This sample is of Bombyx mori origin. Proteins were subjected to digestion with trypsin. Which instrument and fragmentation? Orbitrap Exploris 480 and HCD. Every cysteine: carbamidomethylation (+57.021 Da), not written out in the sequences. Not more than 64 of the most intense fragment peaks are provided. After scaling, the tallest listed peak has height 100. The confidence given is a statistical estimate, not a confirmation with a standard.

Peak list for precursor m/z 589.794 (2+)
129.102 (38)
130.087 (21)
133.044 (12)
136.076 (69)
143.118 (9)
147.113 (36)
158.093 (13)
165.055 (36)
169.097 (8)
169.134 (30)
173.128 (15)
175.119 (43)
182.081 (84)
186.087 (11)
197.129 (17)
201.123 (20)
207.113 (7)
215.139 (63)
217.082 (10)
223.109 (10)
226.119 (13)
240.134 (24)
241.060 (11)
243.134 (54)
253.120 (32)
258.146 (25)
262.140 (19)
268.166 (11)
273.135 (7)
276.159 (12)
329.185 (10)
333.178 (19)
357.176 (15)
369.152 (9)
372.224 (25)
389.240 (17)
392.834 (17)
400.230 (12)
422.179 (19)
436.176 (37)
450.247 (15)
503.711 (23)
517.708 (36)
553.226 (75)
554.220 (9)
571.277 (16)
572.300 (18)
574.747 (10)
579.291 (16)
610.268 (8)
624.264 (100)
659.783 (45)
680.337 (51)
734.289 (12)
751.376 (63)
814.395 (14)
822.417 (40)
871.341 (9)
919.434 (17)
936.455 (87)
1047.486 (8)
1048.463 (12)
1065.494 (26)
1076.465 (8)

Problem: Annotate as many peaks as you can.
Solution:
158.093  y1-NH3
175.119  y1
215.139  a2
243.134  b2
329.185  a3
357.176  b3
450.247  y3
579.291  y4
680.337  y5
751.376  y6
822.417  y7
919.434  y8-NH3
936.455  y8
1047.486  y9-H2O
1048.463  y9-NH3
1065.494  y9

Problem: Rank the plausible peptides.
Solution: IENAATEFQR
Confidence: high

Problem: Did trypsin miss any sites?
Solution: No site was missed.

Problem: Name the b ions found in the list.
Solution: b2 and b3.

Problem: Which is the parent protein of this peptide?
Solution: HECT-type E3 ubiquitin transferase (A0A8R2C6D1), residues 303 to 312 (shared; other genes: 5).

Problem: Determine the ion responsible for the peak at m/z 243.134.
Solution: Assignment for m/z 243.134: b2, i.e. the first 2 residues (IE), charge 1+.